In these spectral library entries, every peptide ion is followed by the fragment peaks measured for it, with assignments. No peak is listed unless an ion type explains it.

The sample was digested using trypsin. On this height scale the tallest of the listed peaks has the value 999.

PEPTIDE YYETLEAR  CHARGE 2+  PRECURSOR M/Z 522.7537
102.055 12 imm(E)
136.075 999 imm(Y)
158.092 32 y1-17
173.092 20 int EA-28
175.119 117 y1
201.087 20 int EA
215.138 22 int TL
229.129 19 y2-17
243.133 11 int LE
246.156 192 y2
265.118 21 int YE-28
293.112 31 int YE
299.138 515 a2
314.170 22 int LEA
326.170 20 int ETL-18
327.133 72 b2
344.181 11 int ETL
358.170 12 y3-17
375.198 53 y3
471.257 19 y4-17
488.281 67 y4
589.329 253 y5
700.359 105 y6-18
718.371 588 y6
881.434 207 y7
Confidence: very strong, 99%

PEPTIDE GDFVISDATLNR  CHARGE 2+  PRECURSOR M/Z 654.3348
120.081 983 imm(F)
173.129 381 int IS-28
175.119 229 y1
183.113 59 int IS-18
197.128 67 int TL-18
201.123 749 int IS
215.139 108 int TL
219.149 164 int FV-28
228.134 75 int LN
247.144 65 int FV
292.129 65 a3
316.150 94 int ISD
320.124 647 b3
391.197 146 a4
419.193 211 b4
503.294 70 y4
574.331 352 y5
689.356 189 y6
776.389 999 y7
889.473 901 y8
988.543 154 y9
Confidence: very strong, 99%

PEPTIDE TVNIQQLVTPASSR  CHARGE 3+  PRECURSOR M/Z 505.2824
101.071 89 imm(Q)
141.102 68 int PA-28
169.097 79 int PA
173.128 635 a2
175.119 210 y1
183.113 54 b2-18
186.123 60 int VN-28
200.139 140 int NI-28
201.123 256 b2
214.118 58 int VN
228.134 104 int NI
242.149 65 int IQ
257.124 98 int QQ
259.139 283 y5(2+)
309.663 71 y6(2+)
315.165 170 b3
349.182 105 y3
356.193 68 int NIQ
370.208 61 int IQQ
400.253 60 a4
420.218 193 y4
428.249 134 b4
484.251 76 int NIQQ
500.244 78 y5-17
517.271 999 y5
556.311 92 b5
618.319 619 y6
667.340 80 b6-17
684.366 171 b6
717.387 315 y7
779.444 63 b7-18
780.424 72 b7-17
797.451 73 b7
830.470 86 y8
Confidence: very strong, 99%

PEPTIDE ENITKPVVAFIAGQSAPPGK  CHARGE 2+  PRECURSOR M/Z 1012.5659
120.081 142 imm(F)
129.102 264 y1-18
147.113 58 y1
215.139 67 int IT
226.082 58 b2-18
230.149 284 int TK
244.092 244 b2
270.181 78 int VVA
301.186 111 y3
329.182 55 a3
339.165 80 b3-18
357.176 192 b3
380.229 94 y4-18
398.239 999 y4
440.213 177 b4-18
458.223 176 b4
469.275 48 y5
556.308 47 y6
741.388 68 y8
783.950 56 y16(2+)
812.426 85 y9
925.507 56 y10
1072.580 73 y11
1143.614 85 y12
1242.687 65 y13
1438.801 625 y15
1608.870 47 b16-18
1626.876 82 b16
Confidence: very strong, 99%

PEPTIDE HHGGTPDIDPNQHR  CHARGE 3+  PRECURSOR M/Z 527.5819
110.072 245 imm(H)
175.119 153 y1
185.092 27 int PD-28
195.087 30 b4(2+)
212.103 42 int PN
213.087 178 int PD
229.118 39 int DI
247.130 49 a2
275.125 342 b2
285.134 153 b6-18(2+)
312.177 64 y2
314.135 58 b3-18
317.656 64 y5-17(2+)
326.169 447 y5(2+)
340.161 31 int PNQ
342.646 33 b7-18(2+)
351.651 117 b7(2+)
353.156 49 int HGGT
383.682 16 y6(2+)
389.168 14 b4
423.209 15 y3-17
440.235 71 y3
441.198 102 int PDID
462.219 15 a5
472.205 139 b5-18
490.216 145 b5
537.252 66 y4-17
546.264 40 y9(2+)
554.279 190 y4
634.303 108 y5-17
651.331 999 y5
684.284 63 b7-18
702.294 362 b7
703.816 47 b13(2+)
766.357 133 y6
879.442 36 y7
930.406 65 b9
994.471 31 y8
1091.521 14 y9
Confidence: very strong, 99%